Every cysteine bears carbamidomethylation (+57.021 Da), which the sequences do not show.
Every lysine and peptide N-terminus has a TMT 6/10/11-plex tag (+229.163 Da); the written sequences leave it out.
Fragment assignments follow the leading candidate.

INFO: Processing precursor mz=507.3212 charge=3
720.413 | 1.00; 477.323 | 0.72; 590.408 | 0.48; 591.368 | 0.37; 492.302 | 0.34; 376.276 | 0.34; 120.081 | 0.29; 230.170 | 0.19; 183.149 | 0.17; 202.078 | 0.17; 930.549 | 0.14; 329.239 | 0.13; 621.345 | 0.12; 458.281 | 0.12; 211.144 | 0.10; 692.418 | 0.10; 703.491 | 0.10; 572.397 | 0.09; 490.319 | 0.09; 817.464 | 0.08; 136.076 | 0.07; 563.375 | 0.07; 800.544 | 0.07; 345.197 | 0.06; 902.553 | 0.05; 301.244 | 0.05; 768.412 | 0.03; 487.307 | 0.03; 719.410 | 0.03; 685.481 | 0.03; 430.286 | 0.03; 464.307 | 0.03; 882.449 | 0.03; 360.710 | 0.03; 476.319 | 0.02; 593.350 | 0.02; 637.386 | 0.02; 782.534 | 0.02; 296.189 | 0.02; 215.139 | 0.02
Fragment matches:
376.276	y1
477.323	y2
590.408	y3
703.491	y4
800.544	y5
329.239	b1
492.302	b2
591.368	b3
720.413	b4
817.464	b5
930.549	b6
572.397	y3-H2O
685.481	y4-H2O
782.534	y5-H2O
301.244	a1
464.307	a2
563.375	a3
692.418	a4
902.553	a6
183.149	PL-CO internal
211.144	PL internal
215.139	LT internal
136.076	immonium Y
230.170	whole tag
Peptide: VYVEPLLTK - 0.99
Calculated monoisotopic mass: 1518.9427 Da; Precursor error: -0.6 ppm; Measured neutral mass: 1518.942 Da

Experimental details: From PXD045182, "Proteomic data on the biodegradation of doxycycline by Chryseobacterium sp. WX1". The sample was sourced from Chryseobacterium sp. P567. Sample details: strain: WX1; material: cells; time: 24 h; medium: doxycycline degradation medium. Cleavage enzyme: trypsin. Fragmentation: HCD; instrument: Orbitrap Exploris 480.